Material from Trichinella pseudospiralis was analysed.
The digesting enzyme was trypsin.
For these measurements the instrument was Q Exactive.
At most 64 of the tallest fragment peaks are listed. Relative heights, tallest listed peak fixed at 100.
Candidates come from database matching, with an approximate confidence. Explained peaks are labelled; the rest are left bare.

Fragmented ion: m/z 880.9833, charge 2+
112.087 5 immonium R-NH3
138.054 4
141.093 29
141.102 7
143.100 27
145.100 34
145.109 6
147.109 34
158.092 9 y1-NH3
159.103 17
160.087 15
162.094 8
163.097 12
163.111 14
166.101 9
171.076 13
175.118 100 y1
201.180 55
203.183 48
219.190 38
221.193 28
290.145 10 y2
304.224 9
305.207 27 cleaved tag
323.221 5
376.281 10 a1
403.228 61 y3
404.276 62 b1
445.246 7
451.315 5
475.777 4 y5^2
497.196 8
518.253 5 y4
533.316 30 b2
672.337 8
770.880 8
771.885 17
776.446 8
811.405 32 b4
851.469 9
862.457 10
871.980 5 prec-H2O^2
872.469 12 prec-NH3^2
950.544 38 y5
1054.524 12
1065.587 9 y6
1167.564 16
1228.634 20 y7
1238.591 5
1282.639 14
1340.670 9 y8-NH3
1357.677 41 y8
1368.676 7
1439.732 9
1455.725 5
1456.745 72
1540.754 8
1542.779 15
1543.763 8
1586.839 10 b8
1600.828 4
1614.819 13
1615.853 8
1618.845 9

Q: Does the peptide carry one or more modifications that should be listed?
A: Yes, specifically an iTRAQ 8-plex tag on the N-terminus and an iTRAQ 8-plex tag on K5.

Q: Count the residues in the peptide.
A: A total of 9 residues.

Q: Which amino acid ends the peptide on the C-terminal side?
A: Arginine (R)

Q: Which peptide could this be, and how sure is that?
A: [iTRAQ8plex]-VEYDK[iTRAQ8plex]DLDR, 0.99